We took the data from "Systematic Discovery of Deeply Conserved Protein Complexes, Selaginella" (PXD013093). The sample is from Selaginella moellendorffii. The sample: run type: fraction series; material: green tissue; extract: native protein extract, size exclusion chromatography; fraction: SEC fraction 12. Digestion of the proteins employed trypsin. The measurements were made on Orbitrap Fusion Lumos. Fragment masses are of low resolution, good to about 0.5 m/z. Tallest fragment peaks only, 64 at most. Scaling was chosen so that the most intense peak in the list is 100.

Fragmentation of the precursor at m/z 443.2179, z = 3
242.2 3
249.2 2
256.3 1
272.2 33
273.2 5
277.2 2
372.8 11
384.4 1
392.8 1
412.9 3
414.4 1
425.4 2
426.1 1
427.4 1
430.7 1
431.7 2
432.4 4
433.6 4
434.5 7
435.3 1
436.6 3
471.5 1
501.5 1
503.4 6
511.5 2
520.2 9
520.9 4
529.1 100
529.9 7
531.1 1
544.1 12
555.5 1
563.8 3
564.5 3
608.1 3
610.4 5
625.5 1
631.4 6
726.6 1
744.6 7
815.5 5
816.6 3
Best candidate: LQFHEATNDPR [95%]
Modified residues: none | Monoisotopic mass: 1326.6317 Da | Error: +0.2 ppm | Share of listed intensity explained: 58% | Bonds covered: 3 of 10 | Observed mass: 1326.632 Da
Assignments: 242.2 (b2) | 272.2 (y2) | 520.2 (b9-H2O 2+ or b9-NH3 2+) | 529.1 (b9 2+) | 544.1 (y9 2+) | 608.1 (y10 2+)